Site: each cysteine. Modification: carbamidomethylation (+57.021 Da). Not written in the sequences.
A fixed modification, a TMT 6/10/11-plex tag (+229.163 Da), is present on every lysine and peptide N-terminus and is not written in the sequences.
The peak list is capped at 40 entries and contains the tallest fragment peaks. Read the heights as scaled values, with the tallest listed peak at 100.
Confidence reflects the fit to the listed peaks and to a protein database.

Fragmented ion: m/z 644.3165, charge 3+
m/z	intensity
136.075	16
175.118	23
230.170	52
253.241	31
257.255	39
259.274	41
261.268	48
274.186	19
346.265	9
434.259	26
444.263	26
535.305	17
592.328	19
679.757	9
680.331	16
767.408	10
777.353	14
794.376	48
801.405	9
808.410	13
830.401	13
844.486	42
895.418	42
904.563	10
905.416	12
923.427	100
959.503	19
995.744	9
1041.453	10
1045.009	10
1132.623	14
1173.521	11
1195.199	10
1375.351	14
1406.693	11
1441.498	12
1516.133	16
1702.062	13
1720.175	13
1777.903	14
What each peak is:
175.118	y1
274.186	y2
680.331	y5
794.376	y6
895.418	y7
434.259	b2
535.305	b3
592.328	b4
923.427	b7
777.353	y6-NH3
905.416	b7-H2O
136.075	Y immonium
230.170	tag ion
Peptide matches:
1. GFTGTDDLTNNYEVR - 99%
Elemental formula: C80[13C]4H128N21[15N]O30 | Calculated mass: 1929.9271 Da | Mass error: +0.3 ppm | Explained intensity: 46% | Cleavages seen: 9 of 14 | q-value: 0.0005

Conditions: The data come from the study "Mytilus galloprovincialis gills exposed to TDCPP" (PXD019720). The sample was taken from Mytilus galloprovincialis. Conditions of this sample: run type: fraction series; material: gills; mixed conditions: control, solvent control (acetone) and TDCPP 10 µg/L at 7 and 28 days; extract: high pH reversed-phase peptide fraction; fraction: fraction 3. The protease here was trypsin. Spectrometer: LTQ Orbitrap Elite.